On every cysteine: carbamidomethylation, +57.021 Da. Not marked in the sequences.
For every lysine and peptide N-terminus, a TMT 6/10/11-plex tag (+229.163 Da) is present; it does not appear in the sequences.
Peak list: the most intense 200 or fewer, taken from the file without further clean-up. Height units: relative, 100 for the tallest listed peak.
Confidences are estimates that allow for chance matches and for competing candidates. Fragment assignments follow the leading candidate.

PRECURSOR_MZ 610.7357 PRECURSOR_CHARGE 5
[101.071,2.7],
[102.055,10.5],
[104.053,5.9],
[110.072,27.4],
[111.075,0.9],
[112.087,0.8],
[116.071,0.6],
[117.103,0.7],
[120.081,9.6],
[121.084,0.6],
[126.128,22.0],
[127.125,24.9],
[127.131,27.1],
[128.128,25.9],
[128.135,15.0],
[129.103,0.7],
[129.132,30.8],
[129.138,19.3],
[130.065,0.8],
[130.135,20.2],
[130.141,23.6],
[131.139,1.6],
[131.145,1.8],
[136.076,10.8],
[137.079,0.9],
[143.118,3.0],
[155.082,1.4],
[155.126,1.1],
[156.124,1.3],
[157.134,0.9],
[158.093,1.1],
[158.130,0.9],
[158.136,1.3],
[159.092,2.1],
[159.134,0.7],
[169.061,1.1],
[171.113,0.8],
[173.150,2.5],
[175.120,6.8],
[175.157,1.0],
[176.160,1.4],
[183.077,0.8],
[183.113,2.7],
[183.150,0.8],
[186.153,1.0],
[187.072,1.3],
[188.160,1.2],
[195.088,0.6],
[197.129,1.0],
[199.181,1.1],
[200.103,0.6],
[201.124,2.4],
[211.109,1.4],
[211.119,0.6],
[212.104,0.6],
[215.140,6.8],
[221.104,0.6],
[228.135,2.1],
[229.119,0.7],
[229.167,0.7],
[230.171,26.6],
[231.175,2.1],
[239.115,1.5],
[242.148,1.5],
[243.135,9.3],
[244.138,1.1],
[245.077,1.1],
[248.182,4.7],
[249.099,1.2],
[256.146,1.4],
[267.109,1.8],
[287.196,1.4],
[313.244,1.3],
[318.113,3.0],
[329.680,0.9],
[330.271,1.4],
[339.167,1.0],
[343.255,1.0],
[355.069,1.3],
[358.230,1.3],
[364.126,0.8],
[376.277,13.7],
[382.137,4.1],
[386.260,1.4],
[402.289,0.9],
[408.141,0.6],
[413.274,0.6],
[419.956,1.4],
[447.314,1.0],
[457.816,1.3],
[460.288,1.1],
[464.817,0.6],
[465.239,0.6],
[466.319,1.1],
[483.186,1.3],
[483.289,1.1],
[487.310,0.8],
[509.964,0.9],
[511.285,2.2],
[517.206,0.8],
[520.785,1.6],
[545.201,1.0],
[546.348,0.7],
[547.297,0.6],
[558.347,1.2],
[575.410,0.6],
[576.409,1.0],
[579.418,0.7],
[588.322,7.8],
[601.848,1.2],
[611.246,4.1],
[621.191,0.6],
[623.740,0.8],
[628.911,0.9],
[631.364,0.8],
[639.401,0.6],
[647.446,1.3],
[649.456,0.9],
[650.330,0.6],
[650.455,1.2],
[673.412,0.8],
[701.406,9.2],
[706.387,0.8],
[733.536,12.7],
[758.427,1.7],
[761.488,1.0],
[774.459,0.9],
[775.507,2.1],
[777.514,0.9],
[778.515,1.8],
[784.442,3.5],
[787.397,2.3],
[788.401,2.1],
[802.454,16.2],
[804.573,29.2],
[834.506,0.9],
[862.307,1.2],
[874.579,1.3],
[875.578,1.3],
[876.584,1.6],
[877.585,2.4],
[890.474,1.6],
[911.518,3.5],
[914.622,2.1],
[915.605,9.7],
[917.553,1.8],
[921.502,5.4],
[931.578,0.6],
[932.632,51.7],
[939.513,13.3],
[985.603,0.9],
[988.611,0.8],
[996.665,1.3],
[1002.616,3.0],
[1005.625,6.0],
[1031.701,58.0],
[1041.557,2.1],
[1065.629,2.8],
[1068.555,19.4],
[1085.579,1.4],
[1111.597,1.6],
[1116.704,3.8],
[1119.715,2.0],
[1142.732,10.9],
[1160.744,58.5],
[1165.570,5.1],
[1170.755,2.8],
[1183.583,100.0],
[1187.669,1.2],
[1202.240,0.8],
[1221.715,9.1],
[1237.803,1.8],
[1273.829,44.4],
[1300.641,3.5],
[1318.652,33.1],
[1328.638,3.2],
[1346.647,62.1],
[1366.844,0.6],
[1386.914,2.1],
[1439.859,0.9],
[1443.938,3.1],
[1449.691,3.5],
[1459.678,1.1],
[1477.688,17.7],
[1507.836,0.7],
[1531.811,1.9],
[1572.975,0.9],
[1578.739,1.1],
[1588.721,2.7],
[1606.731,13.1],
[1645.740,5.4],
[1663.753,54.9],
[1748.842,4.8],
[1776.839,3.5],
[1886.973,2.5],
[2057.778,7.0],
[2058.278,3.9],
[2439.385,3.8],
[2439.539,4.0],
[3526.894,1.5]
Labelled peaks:
376.277 → y1+
733.536 → y2+
804.573 → y3+
932.632 → y4+
1031.701 → y5+
1160.744 → y6+
1273.829 → y7+
1386.914 → y8+
1443.938 → y9+
1572.975 → y10+
287.196 → b1+
358.230 → b2+
588.322 → b4+
701.406 → b5+
802.454 → b6+
939.513 → b7+
1068.555 → b8+
1183.583 → b9+
1346.647 → b10+
1477.688 → b11+
1606.731 → b12+
1663.753 → b13+
1776.839 → b14+
914.622 → y4-H2O+
915.605 → y4-NH3+
1142.732 → y6-H2O+
628.911 → y7-NH3++
784.442 → b6-H2O+
921.502 → b7-H2O+
1165.570 → b9-H2O+
1328.638 → b10-H2O+
1459.678 → b11-H2O+
1588.721 → b12-H2O+
1645.740 → b13-H2O+
673.412 → a5+
774.459 → a6+
911.518 → a7+
1318.652 → a10+
1449.691 → a11+
1578.739 → a12+
1748.842 → a14+
143.118 → int. GI-CO
169.061 → int. EG-H2O
171.113 → int. GI
187.072 → int. EG
197.129 → int. LT-H2O
200.103 → int. QA
201.124 → int. EV-CO
211.109 → int. EV-H2O
211.119 → int. TH-CO
215.140 → int. LT
221.104 → int. TH-H2O
228.135 → int. VQ
229.119 → int. EV
239.115 → int. TH
243.135 → int. EL
245.077 → int. ED
249.099 → int. HE-H2O
267.109 → int. HE
318.113 → int. MEG
364.126 → int. HED-H2O
382.137 → int. HED
408.141 → int. EDY
483.186 → int. THED
545.201 → int. HEDY
101.071 → imm. Q
102.055 → imm. E
104.053 → imm. M
110.072 → imm. H
136.076 → imm. Y
230.171 → tag ion
126.128 → reporter
127.125 → reporter
127.131 → reporter
128.128 → reporter
128.135 → reporter
129.132 → reporter
129.138 → reporter
130.135 → reporter
130.141 → reporter
131.139 → reporter
131.145 → reporter
111.075 → imm. H iso1
137.079 → imm. Y iso1
231.175 → tag ion iso1
244.138 → int. EL iso1
Proposed sequence: GATELTHEDYMEGILEVQAKK (confident)
Modified residues: only the fixed ones; Molecular formula: C126[13C]12H224N29[15N]3O42S; Theoretical neutral mass: 3048.6410 Da; Mass error: +0.4 ppm; Explained intensity: 84%; Bonds covered: 19 of 20; Organism: Homo sapiens; Neutral mass: 3048.642 Da; Order not fixed by the main ion series: T3-E4

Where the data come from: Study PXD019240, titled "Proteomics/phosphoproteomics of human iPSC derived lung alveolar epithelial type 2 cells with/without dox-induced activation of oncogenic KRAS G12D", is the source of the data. Sampled organism(s): Homo sapiens. Recorded for this sample: strain: iPSC line with NKX2-1 GFP and SFTPC tdTomato reporters; material: iPSC-derived alveolar epithelial type 2 cells; genotype: doxycycline-inducible KRAS G12D in AAVS1; extract: whole proteome; tmt mix: doxycycline vs vehicle. The peptides result from digestion with trypsin. Data were collected on Q Exactive HF-X. Fragment m/z values are singly charged equivalents where a charge could be assigned, and as recorded otherwise.